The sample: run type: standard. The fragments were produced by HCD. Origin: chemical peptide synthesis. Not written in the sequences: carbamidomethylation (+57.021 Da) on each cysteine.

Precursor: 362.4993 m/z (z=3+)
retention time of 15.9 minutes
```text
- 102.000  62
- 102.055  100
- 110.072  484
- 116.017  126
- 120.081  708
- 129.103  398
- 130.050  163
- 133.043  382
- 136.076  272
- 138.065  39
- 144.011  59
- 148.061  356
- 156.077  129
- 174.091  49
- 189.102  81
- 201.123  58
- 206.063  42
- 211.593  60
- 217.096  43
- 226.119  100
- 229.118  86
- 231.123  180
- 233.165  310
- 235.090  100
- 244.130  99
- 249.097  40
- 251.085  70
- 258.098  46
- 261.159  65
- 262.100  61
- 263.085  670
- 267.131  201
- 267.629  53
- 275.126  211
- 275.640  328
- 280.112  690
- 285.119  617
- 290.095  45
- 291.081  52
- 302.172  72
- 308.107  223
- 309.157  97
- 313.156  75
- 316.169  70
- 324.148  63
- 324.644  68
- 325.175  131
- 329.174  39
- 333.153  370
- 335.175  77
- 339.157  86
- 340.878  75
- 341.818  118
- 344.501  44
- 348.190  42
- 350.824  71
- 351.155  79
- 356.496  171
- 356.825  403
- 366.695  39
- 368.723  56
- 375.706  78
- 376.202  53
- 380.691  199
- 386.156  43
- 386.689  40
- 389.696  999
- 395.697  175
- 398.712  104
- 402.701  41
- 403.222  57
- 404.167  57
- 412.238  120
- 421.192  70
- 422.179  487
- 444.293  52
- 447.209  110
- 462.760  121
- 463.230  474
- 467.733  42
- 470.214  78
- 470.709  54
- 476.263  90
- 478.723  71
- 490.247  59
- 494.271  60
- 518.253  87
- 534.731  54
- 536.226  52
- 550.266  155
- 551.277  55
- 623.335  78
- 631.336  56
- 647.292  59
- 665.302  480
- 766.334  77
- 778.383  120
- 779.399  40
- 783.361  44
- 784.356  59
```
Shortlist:
1) CFLDKHHE (99%)
Formula: C47H68N14O14S
Error: +0.1 ppm
Explained intensity: 61%
Bonds covered: 7 of 7
Neutral mass: 1084.476 Da
Peak labels: 102.055: imm. E, 110.072: imm. H, 120.081: imm. F, 130.050: y1-H2O+, 133.043: a1+, 148.061: y1+, 201.123: internal LD-CO, 211.593: y3++, 229.118: internal LD, 233.165: internal FL-CO, 244.130: internal DK, 261.159: internal FL, 275.126: internal HH, 275.640: y4++, 280.112: a2+, 285.119: y2+, 290.095: b2-H2O+, 308.107: b2+, 309.157: y7+++, 324.148: b5-NH3++, 324.644: y5-NH3++, 333.153: y5++, 356.496: precursor-H2O+++, 356.825: precursor-NH3+++, 380.691: y6-H2O++, 389.696: y6++, 403.222: internal KHH, 404.167: y3-H2O+, 421.192: b3+, 422.179: y3+, 463.230: y7++, 494.271: internal LDKH, 647.292: b5-NH3+, 665.302: y5+, 778.383: y6+, 783.361: b6-H2O+